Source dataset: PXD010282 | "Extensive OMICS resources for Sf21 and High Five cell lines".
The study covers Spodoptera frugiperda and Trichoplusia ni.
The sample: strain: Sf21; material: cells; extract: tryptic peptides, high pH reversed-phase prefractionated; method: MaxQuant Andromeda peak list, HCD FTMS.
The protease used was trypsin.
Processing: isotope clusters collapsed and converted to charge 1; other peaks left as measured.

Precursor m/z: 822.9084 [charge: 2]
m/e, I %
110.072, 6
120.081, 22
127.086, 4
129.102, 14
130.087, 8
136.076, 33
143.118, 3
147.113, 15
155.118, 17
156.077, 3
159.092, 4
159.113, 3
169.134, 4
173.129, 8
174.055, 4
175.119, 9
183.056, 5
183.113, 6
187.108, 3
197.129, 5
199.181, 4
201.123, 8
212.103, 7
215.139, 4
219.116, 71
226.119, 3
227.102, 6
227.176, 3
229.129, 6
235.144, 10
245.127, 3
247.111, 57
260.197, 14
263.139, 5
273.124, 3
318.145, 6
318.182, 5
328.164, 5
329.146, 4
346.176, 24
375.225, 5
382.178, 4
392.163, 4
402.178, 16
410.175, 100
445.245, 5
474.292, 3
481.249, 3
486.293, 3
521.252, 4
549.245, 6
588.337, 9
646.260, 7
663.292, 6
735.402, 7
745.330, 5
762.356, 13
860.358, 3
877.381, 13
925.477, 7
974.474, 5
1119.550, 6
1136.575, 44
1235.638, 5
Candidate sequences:
- M[Oxidation]VYVPNW[Trp->Kynurenin]FNVDLK - 90%
Mods: oxidation on M1 and oxidation to kynurenine on W7 | Elemental formula: C77H113N17O21S | Calculated monoisotopic mass: 1643.8018 Da | Intensity explained: 77% | Backbone bonds with an ion: 10 of 12 | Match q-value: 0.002 | Order not shown by the fragments: M1-V2, P5-N6
Assignments: y1 147.113, y2 260.197, y3 375.225, y4 474.292, y5 588.337, y6 735.402, y7 925.477, y9 1136.575, y10 1235.638, b2 247.111, b3 410.175, y1-H2O 129.102, y1-NH3 130.087, y9-NH3 1119.550, b2-CH4SO 183.113, b3-CH4SO 346.176, b3-H2O 392.163, b4-CH4SO 445.245, a2 219.116, a3 382.178, internal-VP-CO 169.134, internal-VP 197.129, internal-PN 212.103, internal-VY-CO 235.144, internal-VY 263.139, internal-NVD 329.146, internal-PNW[Trp->Kynurenin] 402.178, internal-PNW[Trp->Kynurenin]F 549.245, internal-PNW[Trp->Kynurenin]FN 663.292, internal-PNW[Trp->Kynurenin]FNV 762.356, imm F 120.081, imm Y 136.076, imm W 159.092